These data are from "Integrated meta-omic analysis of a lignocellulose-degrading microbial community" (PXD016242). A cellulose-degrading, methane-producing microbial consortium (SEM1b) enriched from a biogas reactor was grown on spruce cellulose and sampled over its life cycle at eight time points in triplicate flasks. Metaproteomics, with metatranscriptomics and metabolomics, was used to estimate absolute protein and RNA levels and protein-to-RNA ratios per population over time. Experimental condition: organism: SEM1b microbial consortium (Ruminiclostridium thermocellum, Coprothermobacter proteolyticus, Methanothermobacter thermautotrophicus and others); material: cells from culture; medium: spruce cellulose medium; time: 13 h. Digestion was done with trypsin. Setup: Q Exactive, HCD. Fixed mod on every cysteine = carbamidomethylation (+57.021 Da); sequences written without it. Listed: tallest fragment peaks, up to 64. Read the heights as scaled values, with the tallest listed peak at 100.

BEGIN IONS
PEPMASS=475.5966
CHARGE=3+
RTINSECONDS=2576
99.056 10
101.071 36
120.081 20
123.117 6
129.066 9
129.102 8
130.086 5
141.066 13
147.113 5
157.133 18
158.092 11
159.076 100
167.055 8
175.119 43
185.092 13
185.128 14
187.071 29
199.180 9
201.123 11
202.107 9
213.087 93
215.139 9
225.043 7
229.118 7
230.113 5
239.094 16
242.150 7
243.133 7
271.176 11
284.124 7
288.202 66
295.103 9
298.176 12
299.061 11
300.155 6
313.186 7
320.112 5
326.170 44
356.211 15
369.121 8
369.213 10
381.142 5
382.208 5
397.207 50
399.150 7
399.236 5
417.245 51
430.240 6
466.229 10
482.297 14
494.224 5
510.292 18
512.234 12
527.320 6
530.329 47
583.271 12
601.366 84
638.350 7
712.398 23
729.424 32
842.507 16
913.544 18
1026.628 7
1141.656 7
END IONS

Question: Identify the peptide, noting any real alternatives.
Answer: DAPDIALQAIELR (0.99)

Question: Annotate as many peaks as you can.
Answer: immonium Q (101.071); internal IA-CO (157.133); y1-NH3 (158.092); a2 (159.076); y1 (175.119); internal PD-CO (185.092); internal IA (185.128); b2 (187.071); internal DI-CO (201.123); internal PD (213.087); internal IE-CO (215.139); internal DI (229.118); internal LQ (242.150); internal IE (243.133); y2-NH3 (271.176); b3 (284.124); y2 (288.202); internal DIA (300.155); internal ALQ (313.186); internal PDI (326.170); y6-H2O++ (356.211); b4-H2O (381.142); internal APDI (397.207); b4 (399.150); y3-H2O (399.236); y3 (417.245); b5-H2O (494.224); internal PDIAL (510.292); b5 (512.234); y4 (530.329); b6 (583.271); y5 (601.366); internal PDIALQ (638.350); y6-NH3 (712.398); y6 (729.424); y7 (842.507); y8 (913.544); y9 (1026.628); y10 (1141.656)

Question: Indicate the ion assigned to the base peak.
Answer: Ion a2 is the peak at m/z 159.076: the first 2 residues (DA), charge 1+, minus CO.